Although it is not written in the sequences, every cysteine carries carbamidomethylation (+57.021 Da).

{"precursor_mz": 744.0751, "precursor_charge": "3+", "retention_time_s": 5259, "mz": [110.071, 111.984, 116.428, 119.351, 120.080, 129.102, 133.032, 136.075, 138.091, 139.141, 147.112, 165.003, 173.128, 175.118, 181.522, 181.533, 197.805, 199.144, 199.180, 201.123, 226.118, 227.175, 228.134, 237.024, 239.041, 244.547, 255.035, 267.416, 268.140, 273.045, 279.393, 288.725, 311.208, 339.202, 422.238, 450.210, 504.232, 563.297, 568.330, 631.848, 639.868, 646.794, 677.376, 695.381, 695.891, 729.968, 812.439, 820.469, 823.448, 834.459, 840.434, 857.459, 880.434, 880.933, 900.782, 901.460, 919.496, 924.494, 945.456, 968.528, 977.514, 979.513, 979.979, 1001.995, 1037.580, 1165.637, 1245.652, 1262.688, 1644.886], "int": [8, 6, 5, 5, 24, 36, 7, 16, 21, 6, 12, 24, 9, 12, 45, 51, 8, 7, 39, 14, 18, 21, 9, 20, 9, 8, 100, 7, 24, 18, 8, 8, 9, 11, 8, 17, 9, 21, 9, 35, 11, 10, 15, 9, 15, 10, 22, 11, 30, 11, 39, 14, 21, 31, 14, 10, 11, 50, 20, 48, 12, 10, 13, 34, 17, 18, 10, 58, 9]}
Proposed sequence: (pyro)-QRPLQAYKPGALTFLLSMGR
Assignment confidence: 0.99
Molecular formula: C102H164N28O26S
Theoretical neutral mass: 2229.2092 Da
Precursor mass error: -2.6 ppm
Neutral mass: 2229.203 Da
Stretches of unproven order: Q1-R2, P3-A6, G10-A11, F14-L15, S17-G19
Fragment ions: 120.080 (imm. F), 136.075 (imm. Y), 175.118 (y1), 226.118 (int PGA), 268.140 (b2), 339.202 (int PLQ), 450.210 (y4), 563.297 (y5), 631.848 (y12++), 677.376 (b6), 695.381 (b13-H2O++), 695.891 (y13++), 812.439 (a7), 823.448 (y7), 834.459 (b15++), 840.434 (b7), 924.494 (y8), 968.528 (b8), 1037.580 (y9), 1165.637 (y11), 1245.652 (y12-NH3), 1262.688 (y12)

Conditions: Origin (species): Homo sapiens. Sample conditions: strain: K562; material: whole cells; treatment: in vivo crosslinking with DSBSO; dose: 2 mM DSBSO; extract: DBCO bead affinity enrichment of crosslinked peptides, size exclusion fractionation; fraction: SEC fraction 10. Proteolysis was carried out with trypsin. Run on Orbitrap Eclipse, fragmented with HCD.